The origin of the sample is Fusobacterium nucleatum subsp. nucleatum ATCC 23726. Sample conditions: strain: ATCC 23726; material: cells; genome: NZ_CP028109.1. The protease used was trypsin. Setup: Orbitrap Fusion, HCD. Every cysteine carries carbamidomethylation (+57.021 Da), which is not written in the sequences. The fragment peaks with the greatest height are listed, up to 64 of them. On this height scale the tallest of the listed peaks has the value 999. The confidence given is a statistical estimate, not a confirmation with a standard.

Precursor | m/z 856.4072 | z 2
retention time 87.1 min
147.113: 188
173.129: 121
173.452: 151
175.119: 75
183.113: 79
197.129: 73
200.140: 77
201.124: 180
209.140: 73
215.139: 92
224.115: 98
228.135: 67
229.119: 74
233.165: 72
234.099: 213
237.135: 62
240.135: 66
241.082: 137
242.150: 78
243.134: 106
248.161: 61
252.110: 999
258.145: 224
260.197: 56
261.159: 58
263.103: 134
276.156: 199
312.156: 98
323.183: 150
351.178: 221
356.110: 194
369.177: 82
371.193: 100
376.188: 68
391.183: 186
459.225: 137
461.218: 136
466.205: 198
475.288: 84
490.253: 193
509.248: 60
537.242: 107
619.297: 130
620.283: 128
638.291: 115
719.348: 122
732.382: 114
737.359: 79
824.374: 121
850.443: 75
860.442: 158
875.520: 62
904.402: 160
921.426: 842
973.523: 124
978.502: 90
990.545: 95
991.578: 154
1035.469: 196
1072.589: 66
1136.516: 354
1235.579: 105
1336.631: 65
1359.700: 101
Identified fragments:
  175.119 y1 +R
  824.374 y7
  921.426 y8 +P
  461.218 y8²⁺
  1035.469 y9 +N
  1136.516 y10 +T
  1235.579 y11 +V
  263.103 b2 +FD
  376.188 b3 +I
  1336.631 b12
  904.402 y8-NH3
  459.225 b4-H2O
Suggested sequence: FDITVTNPPYMGNSR
Assignment confidence: 99%
Close rivals: none in contention
Formula: C75H114N20O24S | Precursor mass error: -2.2 ppm | Source protein: site-specific DNA-methyltransferase (adenine-specific) (HMPREF0397_1331, D5RDP6) | Species: Fusobacterium nucleatum | Neutral mass: 1710.800 Da
Further peaks fit a co-eluting peptide: GGHVDATVLGALEVDEK/2 at m/z 855.44, with y1 147.113, b3 252.110, y2 276.156, b4 351.178, y3 391.183, b5 466.205, y4 490.253, b6 537.242, y5 619.297, b7 638.291, y6 732.382, b8 737.359, b9 850.443, y8 860.442, y9 973.523, b11 978.502, y10 1072.589, y13 1359.700